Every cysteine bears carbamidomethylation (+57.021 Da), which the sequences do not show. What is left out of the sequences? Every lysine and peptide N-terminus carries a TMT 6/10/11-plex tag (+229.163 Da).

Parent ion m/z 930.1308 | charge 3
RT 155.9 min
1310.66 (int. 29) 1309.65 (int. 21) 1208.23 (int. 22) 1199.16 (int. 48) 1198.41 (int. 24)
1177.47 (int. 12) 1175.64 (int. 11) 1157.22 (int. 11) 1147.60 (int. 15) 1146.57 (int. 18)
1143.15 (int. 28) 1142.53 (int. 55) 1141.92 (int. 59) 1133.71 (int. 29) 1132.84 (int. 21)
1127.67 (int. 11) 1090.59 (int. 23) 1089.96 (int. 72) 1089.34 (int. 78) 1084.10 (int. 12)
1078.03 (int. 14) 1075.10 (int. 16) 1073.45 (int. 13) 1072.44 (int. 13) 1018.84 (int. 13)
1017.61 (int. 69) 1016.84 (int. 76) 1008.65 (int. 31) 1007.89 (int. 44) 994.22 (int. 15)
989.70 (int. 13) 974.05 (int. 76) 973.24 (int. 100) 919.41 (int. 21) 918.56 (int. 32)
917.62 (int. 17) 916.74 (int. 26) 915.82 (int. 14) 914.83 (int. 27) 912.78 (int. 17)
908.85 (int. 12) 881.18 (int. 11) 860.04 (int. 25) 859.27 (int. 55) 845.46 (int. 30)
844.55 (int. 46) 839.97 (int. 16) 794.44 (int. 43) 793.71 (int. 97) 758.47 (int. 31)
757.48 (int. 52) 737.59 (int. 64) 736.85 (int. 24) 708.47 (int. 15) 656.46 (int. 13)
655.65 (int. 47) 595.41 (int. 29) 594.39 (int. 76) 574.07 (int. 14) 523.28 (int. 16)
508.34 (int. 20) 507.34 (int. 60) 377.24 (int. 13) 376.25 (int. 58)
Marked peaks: 376.25: y1 +K; 507.34: y2 +M; 594.39: y3 +S; 757.48: y4 +Y; 844.55: y5 +S; 708.47: b4; 918.56: b6 +PI; 1146.57: b8 +DL; 1309.65: b9 +Y; 655.65: b9^2+; 736.85: b10^2+ +Y; 793.71: b11^2+ +L; 859.27: b12^2+ +M; 916.74: b13^2+ +D; 973.24: b14^2+ +L; 1016.84: b15^2+ +S; 1141.92: b17^2+ +YS; 377.24: y1 M+1; 508.34: y2 M+1; 595.41: y3 M+1; 758.47: y4 M+1; 845.46: y5 M+1; 919.41: b6 M+1; 1147.60: b8 M+1
Rank 1: AEDYPIDLYYLMDLSYSMK (prob. 0.90)
Formula: C123[13C]8H196N22[15N]2O38S2 | Theoretical neutral mass: 2787.3793 Da | Precursor error: -3.1 ppm | Matched intensity: 48% | Backbone bonds with an ion: 13 of 18 | Protein: Integrin beta-1 (ITGB1, P05556) | Protein positions: 138-156 | Species: Homo sapiens | Neutral mass: 2787.371 Da

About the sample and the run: Biological source: Homo sapiens. Proteins were proteolysed with trypsin. Mass spectrometer Orbitrap Fusion Lumos, fragmentation CID. Fragments were measured at unit resolution, so match them within 0.5 m/z.